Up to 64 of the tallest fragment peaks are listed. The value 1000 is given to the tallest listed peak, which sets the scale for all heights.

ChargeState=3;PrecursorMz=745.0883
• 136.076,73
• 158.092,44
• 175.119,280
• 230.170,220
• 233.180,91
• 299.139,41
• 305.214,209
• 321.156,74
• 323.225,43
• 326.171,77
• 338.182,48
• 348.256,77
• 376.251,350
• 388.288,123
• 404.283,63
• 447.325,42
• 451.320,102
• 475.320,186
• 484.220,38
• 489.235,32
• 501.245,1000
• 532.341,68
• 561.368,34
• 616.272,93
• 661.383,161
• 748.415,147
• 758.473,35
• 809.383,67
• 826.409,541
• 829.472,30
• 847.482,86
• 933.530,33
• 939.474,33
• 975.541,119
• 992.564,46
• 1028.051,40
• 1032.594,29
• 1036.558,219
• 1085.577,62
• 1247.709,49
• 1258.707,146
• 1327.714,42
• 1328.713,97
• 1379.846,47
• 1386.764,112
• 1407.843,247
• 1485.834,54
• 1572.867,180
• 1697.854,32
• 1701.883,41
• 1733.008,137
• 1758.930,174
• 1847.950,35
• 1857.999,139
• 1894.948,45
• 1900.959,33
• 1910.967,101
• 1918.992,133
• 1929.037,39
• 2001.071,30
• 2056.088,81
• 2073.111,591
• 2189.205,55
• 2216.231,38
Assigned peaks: 136.076: imm Y; 158.092: y(1)-17; 175.119: y(1); 305.214: cleaved tag; 321.156: y(2)-17; 326.171: int(PLD); 338.182: y(2); 348.256: a(1); 376.251: b(1); 447.325: a(2); 475.320: b(2); 484.220: y(3)-17; 489.235: int(PLDY); 501.245: y(3); 532.341: b(3); 561.368: int(QK(+304.21)); 616.272: y(4); 661.383: b(4); 748.415: b(5); 758.473: int(K(+304.21)PLD); 809.383: y(6)-17; 826.409: y(6); 829.472: b(6)-18; 847.482: b(6); 975.541: b(7); 1258.707: y(7); 1379.846: a(8); 1386.764: y(8); 1407.843: b(8); 1485.834: y(9); 1572.867: y(10); 1733.008: b(11); 1758.930: y(12); 1857.999: y(13)
Matches: {"(+304.21)-AVGESVQK(+304.21)PLDYYR": "confident"}
Elemental formula: C89[13C]14H163N21[15N]4O29; Calculated mass: 2232.2400 Da; Matched intensity: 67%; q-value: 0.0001; From protein: UDP-glucose 4-epimerase (Gale, Q8R059); Organism: Mus musculus; Precursor neutral mass: 2232.243 Da

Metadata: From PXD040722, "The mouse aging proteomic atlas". Derived from Mus musculus. The sample: strain: C57BL/6J; genotype: wild type; mixed in run: ages 6, 15, 24 and 30 months. The peptides come from proteins digested with trypsin. For these measurements the instrument was Orbitrap Fusion Lumos.